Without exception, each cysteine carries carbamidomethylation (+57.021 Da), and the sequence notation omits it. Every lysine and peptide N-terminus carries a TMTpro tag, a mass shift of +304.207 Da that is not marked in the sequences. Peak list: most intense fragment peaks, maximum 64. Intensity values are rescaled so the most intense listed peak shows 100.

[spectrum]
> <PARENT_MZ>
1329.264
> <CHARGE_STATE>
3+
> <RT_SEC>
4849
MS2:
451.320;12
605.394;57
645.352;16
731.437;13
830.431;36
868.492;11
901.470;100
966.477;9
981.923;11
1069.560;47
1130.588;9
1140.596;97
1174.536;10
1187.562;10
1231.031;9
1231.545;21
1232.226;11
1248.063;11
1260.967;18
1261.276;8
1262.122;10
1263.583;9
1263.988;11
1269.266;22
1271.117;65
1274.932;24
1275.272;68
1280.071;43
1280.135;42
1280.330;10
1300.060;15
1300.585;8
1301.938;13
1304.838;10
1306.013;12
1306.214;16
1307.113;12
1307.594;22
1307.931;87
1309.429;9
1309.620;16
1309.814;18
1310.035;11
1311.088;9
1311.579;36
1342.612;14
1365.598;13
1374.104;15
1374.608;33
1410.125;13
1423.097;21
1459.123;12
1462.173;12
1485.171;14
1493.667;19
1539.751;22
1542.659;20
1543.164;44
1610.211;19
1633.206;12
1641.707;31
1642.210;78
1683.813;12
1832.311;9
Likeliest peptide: GGPEGGAAPAAPCAAGSGPADTEM[Oxidation]EEVFDHGS[Phospho]PGK (confidence 90%)
Modifications: oxidation on M24 and phosphorylation on S32; Matched intensity: 48%; From protein: SWI/SNF-related matrix-associated actin-dependent regulator of chromatin subfamily A member 5 (Smarca5, Q91ZW3); Residues: 34-68; Taxon: Mus musculus; Order not fixed by the main ion series: G1-E4, G5-A7, P9-A10, P12-A15, G16-S17, G18-D21, T22-D29, H30-S32, P33-G34
Assigned peaks: 451.320 = y1, 605.394 = y3, 645.352 = b4, 731.437 = y5-H3PO4, 830.431 = b7, 868.492 = y6-H3PO4, 901.470 = b8, 966.477 = y6, 981.923 = y14++, 1069.560 = b10, 1130.588 = y8-H3PO4, 1140.596 = b11, 1307.931 = precursor-CH4SO+++, 1309.620 = y9-H2O, 1374.608 = y24-H3PO4++, 1410.125 = y25-H3PO4++, 1459.123 = y25++, 1539.751 = b15, 1543.164 = y27++, 1642.210 = b32-H3PO4++, 1683.813 = b17

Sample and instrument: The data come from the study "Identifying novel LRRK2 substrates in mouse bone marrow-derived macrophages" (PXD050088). Organism of origin: Mus musculus. Enzymatic digestion was performed using trypsin. Acquisition details: instrument Orbitrap Eclipse, fragmentation CID.